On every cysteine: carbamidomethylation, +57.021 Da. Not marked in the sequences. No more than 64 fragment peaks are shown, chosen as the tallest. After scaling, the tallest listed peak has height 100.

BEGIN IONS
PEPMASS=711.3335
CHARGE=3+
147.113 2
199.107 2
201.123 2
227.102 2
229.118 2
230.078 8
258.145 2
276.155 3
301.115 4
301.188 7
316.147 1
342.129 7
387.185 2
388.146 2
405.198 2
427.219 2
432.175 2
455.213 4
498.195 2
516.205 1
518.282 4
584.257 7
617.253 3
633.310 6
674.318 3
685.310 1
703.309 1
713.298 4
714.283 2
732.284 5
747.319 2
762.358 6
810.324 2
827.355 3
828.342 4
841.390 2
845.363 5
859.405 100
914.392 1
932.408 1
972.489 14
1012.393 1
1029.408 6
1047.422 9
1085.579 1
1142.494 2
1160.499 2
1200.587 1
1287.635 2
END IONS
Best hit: DNASQTDLSDILPEDLEEK (99%)
PTMs: none; Monoisotopic mass: 2130.9805 Da; Precursor error: -0.8 ppm; Backbone bonds with an ion: 16 of 18; Observed mass: 2130.979 Da; Order not fixed by the main ion series: D1-N2, S9-D10
Interpreted peaks:
* 859.405 = y7
* 972.489 = y8
* 1047.422 = b10
* 230.078 = b2
* 342.129 = internal PED
* 584.257 = internal PEDLE
* 633.310 = y5
* 1029.408 = b10-H2O
* 762.358 = y6
* 732.284 = b7
* 845.363 = b8
* 828.342 = b8-NH3
* 713.298 = internal PEDLEE
* 518.282 = y4
* 455.213 = internal LPED
* 301.115 = b3
* 827.355 = b8-H2O
* 276.155 = y2
* 617.253 = b6
* 498.195 = b5-H2O
* 841.390 = y7-H2O
* 1142.494 = b11-H2O
* 405.198 = y3
* 1287.635 = y11
* 388.146 = b4
* 227.102 = internal PE
* 201.123 = internal LS
* 387.185 = y3-H2O
* 199.107 = internal PE-CO
* 1160.499 = b11
* 147.113 = y1
* 229.118 = internal DL
* 258.145 = y2-H2O
* 432.175 = internal SQTD
* 516.205 = b5
* 914.392 = b9-H2O
* 1085.579 = y9

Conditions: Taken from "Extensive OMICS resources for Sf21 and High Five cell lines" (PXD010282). Organisms in this study: Spodoptera frugiperda and Trichoplusia ni. Sample conditions: strain: High Five; material: cells; extract: tryptic peptides, high pH reversed-phase prefractionated; method: MaxQuant Andromeda peak list, HCD FTMS. The protease used was trypsin. Fragments with a clear isotope pattern were recalculated as singly charged ions.